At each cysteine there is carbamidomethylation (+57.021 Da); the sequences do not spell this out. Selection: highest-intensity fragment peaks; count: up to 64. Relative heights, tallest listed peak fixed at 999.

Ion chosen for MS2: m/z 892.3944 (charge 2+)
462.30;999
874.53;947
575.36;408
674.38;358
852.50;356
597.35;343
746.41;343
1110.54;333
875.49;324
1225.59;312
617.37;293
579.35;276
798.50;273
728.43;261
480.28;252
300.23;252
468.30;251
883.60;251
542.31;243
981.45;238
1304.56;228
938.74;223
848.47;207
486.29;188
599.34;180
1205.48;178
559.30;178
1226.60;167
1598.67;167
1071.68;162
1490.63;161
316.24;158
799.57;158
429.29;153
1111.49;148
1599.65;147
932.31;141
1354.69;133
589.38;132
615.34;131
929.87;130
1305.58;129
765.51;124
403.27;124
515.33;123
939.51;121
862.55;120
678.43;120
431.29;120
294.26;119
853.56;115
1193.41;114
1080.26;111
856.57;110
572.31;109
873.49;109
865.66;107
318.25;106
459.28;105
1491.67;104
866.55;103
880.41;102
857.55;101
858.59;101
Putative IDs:
1. GKDEEDEESSVVGEFK [0.99]
Modified residues: none
Calculated monoisotopic mass: 1782.7796 Da
Mass error: -3.0 ppm
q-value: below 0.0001
Precursor neutral mass: 1782.774 Da
Order not fixed by the main ion series: G1-K2, D3-E4, G13-E14, F15-K16
Assignments: 294.26 is y2 | 462.30 is y4-H2O | 480.28 is y4 | 542.31 is b5-NH3 | 559.30 is b5 | 579.35 is y5 | 674.38 is b6 | 678.43 is y6 | 765.51 is y7 | 852.50 is y8 | 853.56 is y8 iso1 | 883.60 is precursor-H2O++ | 932.31 is b8 | 981.45 is y9 | 1110.54 is y10 | 1111.49 is y10 iso1 | 1205.48 is b11 | 1225.59 is y11 | 1226.60 is y11 iso1 | 1304.56 is b12 | 1305.58 is b12 iso1 | 1354.69 is y12 | 1490.63 is b14 | 1491.67 is b14 iso1 | 1598.67 is y14 | 1599.65 is y14 iso1

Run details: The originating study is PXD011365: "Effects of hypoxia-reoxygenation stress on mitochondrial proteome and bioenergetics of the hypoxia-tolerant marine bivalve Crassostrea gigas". Sample species: Magallana gigas. The sample: material: gill mitochondria; extract: phosphoprotein-enriched mitochondrial proteins. Enzymatic digestion was performed using trypsin. Low-resolution MS/MS; allow 0.5 m/z on fragment masses.